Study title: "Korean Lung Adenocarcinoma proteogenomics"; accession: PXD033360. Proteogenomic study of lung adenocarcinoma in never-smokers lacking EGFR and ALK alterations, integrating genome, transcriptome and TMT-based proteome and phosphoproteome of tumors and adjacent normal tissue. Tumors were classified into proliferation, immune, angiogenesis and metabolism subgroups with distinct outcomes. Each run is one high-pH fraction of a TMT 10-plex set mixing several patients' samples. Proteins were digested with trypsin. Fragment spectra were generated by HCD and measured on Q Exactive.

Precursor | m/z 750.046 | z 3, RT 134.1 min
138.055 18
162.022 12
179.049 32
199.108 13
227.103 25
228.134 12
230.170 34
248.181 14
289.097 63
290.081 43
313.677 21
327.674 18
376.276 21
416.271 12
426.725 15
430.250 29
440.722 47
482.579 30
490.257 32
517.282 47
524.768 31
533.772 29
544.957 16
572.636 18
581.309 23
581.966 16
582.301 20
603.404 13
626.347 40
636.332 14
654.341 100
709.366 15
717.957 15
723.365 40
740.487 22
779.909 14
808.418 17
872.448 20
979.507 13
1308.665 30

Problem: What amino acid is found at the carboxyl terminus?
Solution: Cysteine, symbol C.

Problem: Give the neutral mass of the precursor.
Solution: 2247.116 Da, the result of (m/z minus 1.00728) times 3.

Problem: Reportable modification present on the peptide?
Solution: Yes, the peptide carries a TMT 6/10/11-plex tag on the N-terminus and carbamidomethylation on C18.

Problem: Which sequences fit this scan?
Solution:
- [TMT6plex]-AESHPEVSIEHLGQVVQC[Carbamidomethyl] (99%)

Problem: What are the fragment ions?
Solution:
179.049  y1
199.108  int(PE-28)
227.103  int(PE)
228.134  int(QV)
230.170  tag ion
289.097  y2-18
290.081  y2-17
327.674  b4^2
430.250  b2
440.722  b6^2
490.257  b7^2
517.282  b3
524.768  b8-18^2
533.772  b8^2
581.309  b9-18^2
626.347  a4
636.332  b4-18
654.341  b4
723.365  b11^2
779.909  b12^2
808.418  b13^2
872.448  b14^2
979.507  b7
1308.665  b10

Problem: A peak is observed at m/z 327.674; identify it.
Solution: Peak at m/z 327.674, assigned b4^2: the first 4 residues (AESH), charge 2+.